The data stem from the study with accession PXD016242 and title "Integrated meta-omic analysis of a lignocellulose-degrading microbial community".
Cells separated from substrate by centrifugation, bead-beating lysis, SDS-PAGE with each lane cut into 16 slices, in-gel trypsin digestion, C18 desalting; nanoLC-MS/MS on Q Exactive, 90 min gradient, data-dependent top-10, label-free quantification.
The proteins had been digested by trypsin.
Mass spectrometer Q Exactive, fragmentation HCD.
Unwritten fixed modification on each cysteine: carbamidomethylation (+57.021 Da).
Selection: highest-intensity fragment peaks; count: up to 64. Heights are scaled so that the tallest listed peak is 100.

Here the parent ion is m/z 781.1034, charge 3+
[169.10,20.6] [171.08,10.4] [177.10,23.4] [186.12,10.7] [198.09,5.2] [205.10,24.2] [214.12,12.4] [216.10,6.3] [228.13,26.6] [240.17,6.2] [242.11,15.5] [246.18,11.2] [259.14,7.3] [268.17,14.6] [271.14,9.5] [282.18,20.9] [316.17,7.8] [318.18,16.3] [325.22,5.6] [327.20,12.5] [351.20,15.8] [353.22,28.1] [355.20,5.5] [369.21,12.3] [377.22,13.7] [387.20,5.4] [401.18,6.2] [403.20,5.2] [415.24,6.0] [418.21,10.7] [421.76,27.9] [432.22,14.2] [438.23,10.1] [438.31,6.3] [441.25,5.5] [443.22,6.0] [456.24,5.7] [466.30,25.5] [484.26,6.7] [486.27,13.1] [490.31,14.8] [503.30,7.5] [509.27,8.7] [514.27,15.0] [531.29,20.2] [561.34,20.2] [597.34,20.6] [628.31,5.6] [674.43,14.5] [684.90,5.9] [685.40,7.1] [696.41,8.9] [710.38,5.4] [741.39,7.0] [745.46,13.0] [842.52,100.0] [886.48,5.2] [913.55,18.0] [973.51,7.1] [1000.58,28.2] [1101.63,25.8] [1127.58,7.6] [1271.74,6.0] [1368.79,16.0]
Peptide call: GFINVGGIQSPGLTSAPAIALMVK
Probability: 99%
Modified residues: none
Molecular formula: C106H177N27O30S
Calculated monoisotopic mass: 2340.2875 Da
Error: +0.4 ppm
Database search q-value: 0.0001
From protein: FAD dependent oxidoreductase (TEPIRE1_0625, F4LVR3)
Protein positions: 329-352
Taxon: Tepidanaerobacter acetatoxydans
Assignments:
mz,ion
169.10,int(AP)
177.10,a2
186.12,int(NV-28)
198.09,int(QS-18)
205.10,b2
214.12,int(NV)
216.10,int(QS)
228.13,int(IN)
242.11,int(SPG)
246.18,y2
268.17,int(PGL)
271.14,int(NVG)
282.18,int(PAI)
316.17,int(ALM)
318.18,b3
327.20,int(INV)
353.22,int(APAI)
355.20,int(SPGL)
369.21,int(PGLT)
377.22,y3
415.24,int(ALMV)
421.76,y8^2
432.22,b4
456.24,int(PGLTS)
466.30,int(PAIAL)
490.31,y4
503.30,a5
514.27,b5-17
531.29,b5
561.34,y5
597.34,int(PAIALM)
628.31,b7-17
674.43,y6
684.90,y14^2
685.40,y14^2+i
741.39,b8-17
745.46,y7
842.52,y8
886.48,b9
913.55,y9
973.51,b10
1000.58,y10
1101.63,y11
1127.58,b12
1271.74,y13
1368.79,y14